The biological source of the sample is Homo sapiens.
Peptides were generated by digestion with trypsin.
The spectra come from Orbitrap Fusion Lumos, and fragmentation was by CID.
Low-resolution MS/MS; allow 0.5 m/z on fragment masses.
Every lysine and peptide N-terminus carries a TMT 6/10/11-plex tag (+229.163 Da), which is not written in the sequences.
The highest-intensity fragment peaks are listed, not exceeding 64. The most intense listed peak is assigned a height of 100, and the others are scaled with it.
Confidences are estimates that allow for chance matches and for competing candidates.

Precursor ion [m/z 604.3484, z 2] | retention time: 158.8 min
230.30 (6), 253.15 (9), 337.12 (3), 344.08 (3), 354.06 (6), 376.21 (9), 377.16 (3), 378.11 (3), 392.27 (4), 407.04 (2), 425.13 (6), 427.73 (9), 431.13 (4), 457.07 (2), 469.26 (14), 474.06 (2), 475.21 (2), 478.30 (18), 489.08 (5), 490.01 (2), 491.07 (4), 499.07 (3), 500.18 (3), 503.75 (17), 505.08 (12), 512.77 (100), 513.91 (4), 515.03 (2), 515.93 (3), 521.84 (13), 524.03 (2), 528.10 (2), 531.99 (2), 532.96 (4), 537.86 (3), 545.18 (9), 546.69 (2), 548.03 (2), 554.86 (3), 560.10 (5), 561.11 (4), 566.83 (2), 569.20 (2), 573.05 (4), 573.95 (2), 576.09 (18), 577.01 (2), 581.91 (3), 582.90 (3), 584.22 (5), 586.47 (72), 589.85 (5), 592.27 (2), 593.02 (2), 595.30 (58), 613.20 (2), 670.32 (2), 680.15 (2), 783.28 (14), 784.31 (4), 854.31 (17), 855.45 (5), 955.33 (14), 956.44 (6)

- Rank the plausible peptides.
  VGNLGLATSF
Assignment confidence: near certain

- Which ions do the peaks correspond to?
  253.15 [y(2)] | 354.06 [y(3)] | 425.13 [y(4)] | 613.20 [b(4)] | 670.32 [b(5)] | 783.28 [b(6)] | 784.31 [b(6) M+1] | 854.31 [b(7)] | 855.45 [b(7) M+1] | 955.33 [b(8)] | 956.44 [b(8) M+1]

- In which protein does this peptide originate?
  ATP-dependent RNA helicase DDX3X (DDX3X, O00571), residues 535 to 544 (not unique: other genes encoding it, 1).